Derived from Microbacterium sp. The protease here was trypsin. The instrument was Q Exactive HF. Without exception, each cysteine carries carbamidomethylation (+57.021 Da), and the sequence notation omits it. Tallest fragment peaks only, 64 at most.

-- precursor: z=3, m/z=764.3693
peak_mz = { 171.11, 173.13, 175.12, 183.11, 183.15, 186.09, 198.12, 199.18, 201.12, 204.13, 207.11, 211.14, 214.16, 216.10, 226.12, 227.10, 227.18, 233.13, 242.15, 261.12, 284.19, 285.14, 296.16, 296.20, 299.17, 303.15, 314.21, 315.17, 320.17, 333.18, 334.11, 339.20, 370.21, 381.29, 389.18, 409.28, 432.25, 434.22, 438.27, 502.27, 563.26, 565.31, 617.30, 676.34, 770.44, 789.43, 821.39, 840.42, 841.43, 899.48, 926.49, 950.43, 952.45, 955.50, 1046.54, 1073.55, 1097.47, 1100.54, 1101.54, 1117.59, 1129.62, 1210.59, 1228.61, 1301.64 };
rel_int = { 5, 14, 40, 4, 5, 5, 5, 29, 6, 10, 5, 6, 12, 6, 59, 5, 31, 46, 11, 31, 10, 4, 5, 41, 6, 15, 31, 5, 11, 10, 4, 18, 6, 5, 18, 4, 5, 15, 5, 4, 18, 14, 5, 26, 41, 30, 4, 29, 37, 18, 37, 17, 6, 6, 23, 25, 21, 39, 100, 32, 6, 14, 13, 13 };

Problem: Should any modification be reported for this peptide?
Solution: No, none to report.

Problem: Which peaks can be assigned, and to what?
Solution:
ion	m/z
y1	175.12
a2	233.13
b2	261.12
internal PQI	339.20
b3	389.18
y4	434.22
b4	502.27
y5	563.26
y6	676.34
y7	789.43
y8	926.49
y9	1073.55

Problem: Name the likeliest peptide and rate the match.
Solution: YPQISFEDTHFHLIEAMGR (prob. 0.99)
Likely co-fragmented peptide: LGIQAFEPQLVEGK (2+), giving b2 171.11, y2 204.13, b3 284.19, y3 333.18, y4 432.25, y7 770.44, y8 899.48, y10 1117.59